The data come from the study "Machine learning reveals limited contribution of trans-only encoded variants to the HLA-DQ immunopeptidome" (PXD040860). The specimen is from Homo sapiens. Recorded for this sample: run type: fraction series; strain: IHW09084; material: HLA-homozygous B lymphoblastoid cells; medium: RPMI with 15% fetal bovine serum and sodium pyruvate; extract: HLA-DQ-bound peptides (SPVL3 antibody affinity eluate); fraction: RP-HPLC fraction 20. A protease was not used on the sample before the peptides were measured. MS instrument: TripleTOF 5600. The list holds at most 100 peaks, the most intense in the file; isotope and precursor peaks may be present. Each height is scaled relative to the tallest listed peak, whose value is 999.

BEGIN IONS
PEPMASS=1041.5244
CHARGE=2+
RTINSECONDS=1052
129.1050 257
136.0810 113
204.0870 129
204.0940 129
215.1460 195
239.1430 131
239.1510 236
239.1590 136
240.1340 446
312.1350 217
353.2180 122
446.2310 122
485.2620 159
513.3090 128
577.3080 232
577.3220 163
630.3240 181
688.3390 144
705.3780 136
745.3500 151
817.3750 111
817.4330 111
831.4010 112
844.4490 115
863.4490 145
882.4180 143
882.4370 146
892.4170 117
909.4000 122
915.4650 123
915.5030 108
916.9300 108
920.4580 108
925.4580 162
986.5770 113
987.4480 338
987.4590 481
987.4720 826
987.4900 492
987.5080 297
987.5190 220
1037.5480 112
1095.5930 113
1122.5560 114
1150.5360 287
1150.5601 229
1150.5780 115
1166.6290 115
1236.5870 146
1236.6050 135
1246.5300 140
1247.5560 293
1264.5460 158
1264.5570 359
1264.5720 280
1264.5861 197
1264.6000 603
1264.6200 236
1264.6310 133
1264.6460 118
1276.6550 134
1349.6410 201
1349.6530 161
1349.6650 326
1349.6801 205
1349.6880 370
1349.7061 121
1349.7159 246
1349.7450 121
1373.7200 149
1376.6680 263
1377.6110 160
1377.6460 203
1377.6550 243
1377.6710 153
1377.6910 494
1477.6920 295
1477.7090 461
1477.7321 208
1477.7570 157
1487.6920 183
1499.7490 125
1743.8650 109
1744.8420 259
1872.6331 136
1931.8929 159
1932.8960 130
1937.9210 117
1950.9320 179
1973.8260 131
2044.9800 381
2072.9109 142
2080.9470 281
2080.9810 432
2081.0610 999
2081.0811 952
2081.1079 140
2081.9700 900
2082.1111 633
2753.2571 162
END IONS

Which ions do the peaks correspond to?
577.3220 -> y5+, 705.3780 -> y6+ +Q, 920.4580 -> y16++, 987.4720 -> b9+, 1150.5360 -> b10+ +Y, 1264.5861 -> b11+ +N, 1377.6460 -> b12+ +I, 925.4580 -> b16++, 1950.9320 -> b17+ +T, 688.3390 -> y6-NH3+, 915.4650 -> y8-NH3+, 1247.5560 -> b11-NH3+, 1487.6920 -> b13-H2O+, 1744.8420 -> b15-H2O+, 916.9300 -> b16-NH3++, 1236.5870 -> a11+, 1349.6650 -> a12+

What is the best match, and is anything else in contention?
LEDGRTLSDYNIQKESTL
Confidence: 0.99

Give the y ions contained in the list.
y5, y6 and y16.

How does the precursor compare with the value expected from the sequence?
Theory gives m/z 1041.5211; the error is then +3.2 ppm.